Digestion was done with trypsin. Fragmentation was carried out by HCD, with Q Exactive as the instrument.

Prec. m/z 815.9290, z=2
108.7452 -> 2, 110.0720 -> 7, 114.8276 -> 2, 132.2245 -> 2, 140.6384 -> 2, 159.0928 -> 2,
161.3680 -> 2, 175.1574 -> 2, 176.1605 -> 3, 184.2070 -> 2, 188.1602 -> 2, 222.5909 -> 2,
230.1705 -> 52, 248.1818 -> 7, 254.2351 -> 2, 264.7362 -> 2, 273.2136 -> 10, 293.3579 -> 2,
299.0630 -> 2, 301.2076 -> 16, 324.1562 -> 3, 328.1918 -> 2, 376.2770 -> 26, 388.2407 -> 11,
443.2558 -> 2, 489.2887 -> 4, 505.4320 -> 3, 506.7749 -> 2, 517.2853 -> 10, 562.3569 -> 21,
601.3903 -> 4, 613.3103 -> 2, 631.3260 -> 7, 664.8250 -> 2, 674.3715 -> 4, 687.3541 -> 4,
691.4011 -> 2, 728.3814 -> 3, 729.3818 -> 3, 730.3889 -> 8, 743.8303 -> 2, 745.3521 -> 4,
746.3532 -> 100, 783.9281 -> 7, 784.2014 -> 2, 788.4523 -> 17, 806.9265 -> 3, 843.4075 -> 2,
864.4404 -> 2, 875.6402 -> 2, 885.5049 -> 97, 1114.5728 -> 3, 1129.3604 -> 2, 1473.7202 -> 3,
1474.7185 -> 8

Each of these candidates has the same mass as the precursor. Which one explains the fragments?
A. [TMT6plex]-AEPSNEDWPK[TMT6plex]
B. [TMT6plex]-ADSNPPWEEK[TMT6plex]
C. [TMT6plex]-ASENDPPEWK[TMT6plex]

(C)

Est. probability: 0.99
Peak annotations: b5 at 746.3532 | y5 at 885.5049 | intact tag at 230.1705 | y1 at 376.2770 | y2 at 562.3569 | y4 at 788.4523 | b1 at 301.2076 | b2 at 388.2407 | a1 at 273.2136 | b3 at 517.2853 | b4 at 631.3260 | y3-NH3 at 674.3715 | a3 at 489.2887 | y7 at 1114.5728 | int(PPE) at 324.1562 | p-H2O^2 at 806.9265 | b6 at 843.4075 | y3 at 691.4011 | imm(W) at 159.0928 | y5^2 at 443.2558 | b4-H2O at 613.3103